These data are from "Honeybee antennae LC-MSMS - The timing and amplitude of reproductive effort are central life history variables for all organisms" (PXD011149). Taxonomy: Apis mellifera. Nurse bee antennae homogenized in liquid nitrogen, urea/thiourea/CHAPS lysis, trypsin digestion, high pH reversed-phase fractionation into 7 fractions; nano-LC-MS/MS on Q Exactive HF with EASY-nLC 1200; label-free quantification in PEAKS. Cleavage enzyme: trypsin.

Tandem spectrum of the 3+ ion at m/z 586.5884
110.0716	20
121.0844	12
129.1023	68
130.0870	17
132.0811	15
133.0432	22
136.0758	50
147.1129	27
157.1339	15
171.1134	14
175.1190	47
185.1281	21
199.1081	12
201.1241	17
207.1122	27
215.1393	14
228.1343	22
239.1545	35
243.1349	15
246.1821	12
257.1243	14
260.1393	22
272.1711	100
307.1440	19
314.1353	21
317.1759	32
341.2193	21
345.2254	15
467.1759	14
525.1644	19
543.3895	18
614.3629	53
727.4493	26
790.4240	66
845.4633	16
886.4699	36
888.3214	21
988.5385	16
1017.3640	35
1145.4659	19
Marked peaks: 147.11: y1; 307.14: y2; 467.18: y3; 888.32: y6; 1017.36: y7; 1145.47: y8; 129.10: y1-H2O; 130.09: y1-NH3; 133.04: Imm-C(cam); 136.08: Imm-Y
Suggested sequence: LPTDWKEEEYC(+57.02)C(+57.02)K
Match probability: 0.99
Chemical formula: C76H112N18O26S2
Calculated monoisotopic mass: 1756.7437 Da
Share of listed intensity explained: 27%
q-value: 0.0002
Protein: Neurexin-4 isoform X1 (LOC551807, A0A7M7MMK6)
Position in protein: 500-512
Measured neutral mass: 1756.743 Da
Stretches of unproven order: L1-W5, E8-Y10